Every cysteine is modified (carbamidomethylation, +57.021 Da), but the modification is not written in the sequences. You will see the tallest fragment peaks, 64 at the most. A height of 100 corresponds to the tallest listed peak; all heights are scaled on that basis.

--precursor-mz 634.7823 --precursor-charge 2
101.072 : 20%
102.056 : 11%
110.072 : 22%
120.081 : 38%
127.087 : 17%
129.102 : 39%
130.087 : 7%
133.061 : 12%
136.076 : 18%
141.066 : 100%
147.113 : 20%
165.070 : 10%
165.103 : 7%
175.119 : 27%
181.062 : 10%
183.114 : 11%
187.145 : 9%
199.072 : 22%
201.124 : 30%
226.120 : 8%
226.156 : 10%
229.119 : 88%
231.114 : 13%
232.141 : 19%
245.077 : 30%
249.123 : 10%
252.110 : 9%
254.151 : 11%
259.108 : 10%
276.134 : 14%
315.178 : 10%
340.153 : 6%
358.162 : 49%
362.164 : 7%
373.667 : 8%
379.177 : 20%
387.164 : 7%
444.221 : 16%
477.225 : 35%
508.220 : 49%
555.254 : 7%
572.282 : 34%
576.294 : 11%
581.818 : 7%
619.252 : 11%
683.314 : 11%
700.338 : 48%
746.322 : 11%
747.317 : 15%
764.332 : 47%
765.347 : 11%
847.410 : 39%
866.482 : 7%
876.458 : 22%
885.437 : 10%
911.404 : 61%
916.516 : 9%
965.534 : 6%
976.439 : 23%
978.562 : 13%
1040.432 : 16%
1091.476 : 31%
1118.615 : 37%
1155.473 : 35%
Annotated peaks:
y1 +R	175.12
y2 +G	232.14
y3 +M(ox)	379.18
y4 +E	508.22
y6 +QQ	764.33
y7 +F	911.40
y9 +DE	1155.47
b2 +ID	229.12
b3 +E	358.16
y3-CH4SO	315.18
y4-CH4SO	444.22
y5-CH4SO	572.28
y5-NH3	619.25
y6-CH4SO	700.34
y6-H2O	746.32
y6-NH3	747.32
y6-H2O(2+)	373.67
y7-CH4SO	847.41
y9-CH4SO	1091.48
b3-H2O	340.15
a2	201.12
Imm-Q	101.07
Imm-E	102.06
Imm-F	120.08
Ranking: {"IDEFQQEM(ox)GR": "99%"}
Calculated monoisotopic mass: 1267.5503 Da; Precursor error: -0.2 ppm; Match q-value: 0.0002; Observed mass: 1267.550 Da

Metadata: This sample is of Enterobacter cloacae origin. Sample details: strain: ATCC 23355; material: cell lysate; extract: streptavidin enrichment of click-labelled proteins. The digestion used trypsin. The peptides were measured on Q Exactive Plus. These are deconvoluted peaks, so an ion of higher charge, the precursor included, can appear at its 1+ m/z.